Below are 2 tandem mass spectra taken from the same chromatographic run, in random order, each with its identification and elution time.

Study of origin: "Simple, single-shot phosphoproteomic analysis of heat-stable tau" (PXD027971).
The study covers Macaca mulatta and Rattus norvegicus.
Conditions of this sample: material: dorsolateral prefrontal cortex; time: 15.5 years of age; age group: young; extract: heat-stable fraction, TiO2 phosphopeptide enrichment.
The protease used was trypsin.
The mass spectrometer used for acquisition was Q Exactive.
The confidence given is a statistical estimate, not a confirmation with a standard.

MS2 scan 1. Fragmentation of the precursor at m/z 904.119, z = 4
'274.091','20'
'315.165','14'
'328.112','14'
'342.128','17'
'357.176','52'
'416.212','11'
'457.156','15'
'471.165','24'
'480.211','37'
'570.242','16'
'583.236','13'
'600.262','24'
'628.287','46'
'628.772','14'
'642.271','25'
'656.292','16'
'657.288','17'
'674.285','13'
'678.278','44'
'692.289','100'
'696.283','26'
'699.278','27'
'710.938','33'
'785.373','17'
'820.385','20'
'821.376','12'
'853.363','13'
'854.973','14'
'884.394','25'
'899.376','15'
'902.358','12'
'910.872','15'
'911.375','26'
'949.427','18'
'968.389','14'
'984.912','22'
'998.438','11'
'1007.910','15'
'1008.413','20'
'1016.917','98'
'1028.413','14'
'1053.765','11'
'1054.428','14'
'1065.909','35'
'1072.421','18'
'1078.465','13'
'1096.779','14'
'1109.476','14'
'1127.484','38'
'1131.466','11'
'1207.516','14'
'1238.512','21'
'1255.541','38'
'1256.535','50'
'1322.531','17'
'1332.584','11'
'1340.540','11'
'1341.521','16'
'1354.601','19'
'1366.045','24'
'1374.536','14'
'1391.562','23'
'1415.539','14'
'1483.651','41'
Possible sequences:
#1 NLENEGKPEDEVEPDDEGKS[Phospho]DEEEKPDM[Oxidation]EGK | 99%
Matched peaks: 480.211 -> y4 | 692.289 -> y6 | 820.385 -> y7 | 949.427 -> y8 | 1078.465 -> y9 | 1207.516 -> y10 | 1322.531 -> y11 | 902.358 -> y15(2+) | 1065.909 -> y18(2+) | 710.938 -> y18(3+) | 357.176 -> b3 | 600.262 -> b5 | 657.288 -> b6 | 785.373 -> b7 | 1255.541 -> b11 | 1354.601 -> b12 | 1483.651 -> b13 | 315.165 -> y3-H2O | 416.212 -> y4-CH4SO | 628.287 -> y6-CH4SO | 674.285 -> y6-H2O | 1391.562 -> y12-H3PO4 | 696.283 -> y12-H3PO4(2+) | 853.363 -> y15-H3PO4(2+) | 910.872 -> y16-H3PO4(2+) | 968.389 -> y17-H3PO4(2+) | 1016.917 -> y18-H3PO4(2+) | 1366.045 -> y24-H3PO4(2+) | 583.236 -> b5-NH3 | 1109.476 -> b10-NH3 | 1238.512 -> b11-NH3 | 328.112 -> int. PDD | 342.128 -> int. PED | 457.156 -> int. EPDD | 570.242 -> int. PEDEV | 642.271 -> int. PDDEGK | 699.278 -> int. PEDEVE | 911.375 -> y16-H3PO4(2+) iso1 | 1256.535 -> b11 iso1
RT: 73.2 min

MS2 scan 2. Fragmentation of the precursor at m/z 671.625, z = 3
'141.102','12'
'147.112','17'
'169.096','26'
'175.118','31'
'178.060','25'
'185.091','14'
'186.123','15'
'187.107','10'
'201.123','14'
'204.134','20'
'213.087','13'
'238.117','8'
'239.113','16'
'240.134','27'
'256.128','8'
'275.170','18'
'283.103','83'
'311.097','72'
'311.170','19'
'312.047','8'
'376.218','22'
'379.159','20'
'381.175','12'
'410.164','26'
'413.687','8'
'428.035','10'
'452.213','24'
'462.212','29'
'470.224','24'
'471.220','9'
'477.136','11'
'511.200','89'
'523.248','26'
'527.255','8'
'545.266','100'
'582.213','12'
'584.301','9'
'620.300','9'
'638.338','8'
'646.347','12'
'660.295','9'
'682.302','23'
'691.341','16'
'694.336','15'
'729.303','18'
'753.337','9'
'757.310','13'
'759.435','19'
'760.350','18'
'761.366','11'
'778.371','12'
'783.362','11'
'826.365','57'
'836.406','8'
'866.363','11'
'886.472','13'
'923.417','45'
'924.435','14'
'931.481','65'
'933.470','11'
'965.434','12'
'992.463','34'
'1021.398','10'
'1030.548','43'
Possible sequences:
#1 APAAPDPASVDPPS[Phospho]DPSADR | 99%
Matched peaks: 175.118 -> y1 | 545.266 -> y5 | 660.295 -> y6 | 1021.398 -> y9 | 511.200 -> y9(2+) | 169.096 -> b2 | 240.134 -> b3 | 311.170 -> b4 | 523.248 -> b6 | 620.300 -> b7 | 691.341 -> b8 | 778.371 -> b9 | 992.463 -> b11 | 527.255 -> y5-H2O | 826.365 -> y8-H3PO4 | 413.687 -> y8-H3PO4(2+) | 923.417 -> y9-H3PO4 | 462.212 -> y9-H3PO4(2+) | 141.102 -> a2 | 185.091 -> int. PS | 187.107 -> int. SV | 213.087 -> int. PD | 238.117 -> int. PAS-H2O | 256.128 -> int. PAS | 381.175 -> int. APDP | 452.213 -> int. PAAPD | 470.224 -> int. PASVD | 477.136 -> int. DPPS[Phospho]
RT: 70.9 min